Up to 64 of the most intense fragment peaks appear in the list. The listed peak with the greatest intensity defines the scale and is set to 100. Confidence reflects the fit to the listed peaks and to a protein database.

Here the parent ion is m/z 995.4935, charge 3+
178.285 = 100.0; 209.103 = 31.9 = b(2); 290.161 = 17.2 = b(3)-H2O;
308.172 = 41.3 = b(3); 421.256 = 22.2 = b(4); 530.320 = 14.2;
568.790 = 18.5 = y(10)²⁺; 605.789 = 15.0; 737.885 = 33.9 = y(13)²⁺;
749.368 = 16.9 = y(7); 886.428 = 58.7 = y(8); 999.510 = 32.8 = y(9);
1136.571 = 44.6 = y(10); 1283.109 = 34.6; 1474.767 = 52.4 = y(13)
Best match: HAVIHNQSNGSTYTPLQHIHNGQGAFR
Certainty: probable
Also possible: none close
Mods: none
Monoisotopic mass: 2983.4550 Da
Precursor mass error: +1.2 ppm
Explained intensity: 69%
Bond coverage: 8 of 26
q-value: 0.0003
Species: Escherichia coli
Order not fixed by the main ion series: H1-A2, H5-T14, P15-Q17, N21-R27

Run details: Organism of origin: Escherichia coli. Sample details: run type: fraction series; strain: K12; material: affinity pull-down eluate from cell lysate; genotype: SPA-tagged nusG; treatment: anti-FLAG pull-down, bait NusG; extract: sulfo-SDA crosslinked tryptic peptides, peptide size exclusion fraction; fraction: SEC fraction 07. Enzyme used for proteolysis: trypsin. The experiment used Orbitrap Fusion Lumos as its mass spectrometer.